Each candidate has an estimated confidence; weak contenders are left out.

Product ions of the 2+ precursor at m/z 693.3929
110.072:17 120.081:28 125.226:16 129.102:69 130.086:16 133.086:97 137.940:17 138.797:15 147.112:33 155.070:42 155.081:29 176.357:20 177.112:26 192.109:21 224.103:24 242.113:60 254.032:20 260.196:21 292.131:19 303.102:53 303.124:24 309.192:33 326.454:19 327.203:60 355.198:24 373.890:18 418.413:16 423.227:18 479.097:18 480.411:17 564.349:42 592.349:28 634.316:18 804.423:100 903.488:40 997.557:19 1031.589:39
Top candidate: PGSIKVPDQGFIK, probability 0.99
PTMs: none
Chemical formula: C64H104N16O18
Theoretical neutral mass: 1384.7715 Da
Intensity explained: 52%
Bonds covered: 8 of 12
From protein: Small proline-rich protein 3 (SPRR3, Q9UBC9)
Protein positions: 112-124
Protein's organism: Homo sapiens
Precursor neutral mass: 1384.771 Da
Termini: one end was not made by the enzyme
Annotation:
120.081 F immonium
129.102 y1-18
130.086 y1-17
147.112 y1
155.081 b2
224.103 b3-18
242.113 b3
260.196 y2
327.203 a4
355.198 b4
564.349 b6-18
592.349 y5
804.423 y7
903.488 y8
1031.589 y9

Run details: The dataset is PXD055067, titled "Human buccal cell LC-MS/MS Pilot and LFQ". The biological source of the sample is Homo sapiens. The peptides result from digestion with trypsin. Fragmentation by HCD; spectra measured on Q Exactive HF-X.